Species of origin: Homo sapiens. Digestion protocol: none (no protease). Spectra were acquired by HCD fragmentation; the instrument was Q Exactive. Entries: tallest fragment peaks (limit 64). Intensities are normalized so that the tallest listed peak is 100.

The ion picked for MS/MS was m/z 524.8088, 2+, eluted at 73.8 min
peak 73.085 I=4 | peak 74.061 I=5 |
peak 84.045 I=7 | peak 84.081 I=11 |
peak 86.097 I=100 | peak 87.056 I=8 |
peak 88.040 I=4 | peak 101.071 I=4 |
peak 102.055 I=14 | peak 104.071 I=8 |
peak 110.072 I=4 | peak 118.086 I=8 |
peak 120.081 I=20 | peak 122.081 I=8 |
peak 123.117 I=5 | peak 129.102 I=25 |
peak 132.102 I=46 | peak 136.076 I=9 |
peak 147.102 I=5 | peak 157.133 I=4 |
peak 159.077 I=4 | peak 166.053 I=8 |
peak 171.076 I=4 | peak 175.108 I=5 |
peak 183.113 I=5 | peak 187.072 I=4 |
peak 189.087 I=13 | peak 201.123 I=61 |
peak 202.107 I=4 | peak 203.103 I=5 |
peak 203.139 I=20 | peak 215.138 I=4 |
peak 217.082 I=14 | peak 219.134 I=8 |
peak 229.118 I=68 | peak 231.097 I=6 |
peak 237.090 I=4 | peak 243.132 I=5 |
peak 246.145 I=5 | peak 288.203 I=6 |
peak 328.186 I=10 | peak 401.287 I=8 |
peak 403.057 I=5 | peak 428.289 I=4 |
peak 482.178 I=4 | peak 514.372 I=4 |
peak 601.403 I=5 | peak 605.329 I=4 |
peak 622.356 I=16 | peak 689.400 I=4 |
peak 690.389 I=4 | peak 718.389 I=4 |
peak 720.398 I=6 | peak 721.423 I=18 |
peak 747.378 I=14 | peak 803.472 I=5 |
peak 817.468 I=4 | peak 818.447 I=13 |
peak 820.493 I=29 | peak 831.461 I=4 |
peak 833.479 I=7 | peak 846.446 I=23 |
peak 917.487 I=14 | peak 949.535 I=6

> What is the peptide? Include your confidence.
VEVVKTFNL
Match probability: 0.90

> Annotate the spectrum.
m/z 74.061: imm(T)
m/z 84.045: imm(E-H2O)
m/z 84.081: imm(K-NH3)
m/z 86.097: imm(L/I)
m/z 87.056: imm(N)
m/z 102.055: imm(E)
m/z 120.081: imm(F)
m/z 132.102: y1
m/z 201.123: a2
m/z 229.118: b2
m/z 246.145: y2
m/z 328.186: b3
m/z 428.289: internal VVKT
m/z 605.329: y5-NH3
m/z 622.356: y5
m/z 721.423: y6
m/z 803.472: b7
m/z 820.493: y7
m/z 949.535: y8

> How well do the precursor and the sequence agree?
Calculated m/z 524.8055 implies an error of +6.3 ppm.

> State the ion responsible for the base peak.
m/z 86.097, ion imm(L/I), the immonium ion of leucine or isoleucine.

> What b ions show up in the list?
b2, b3 and b7.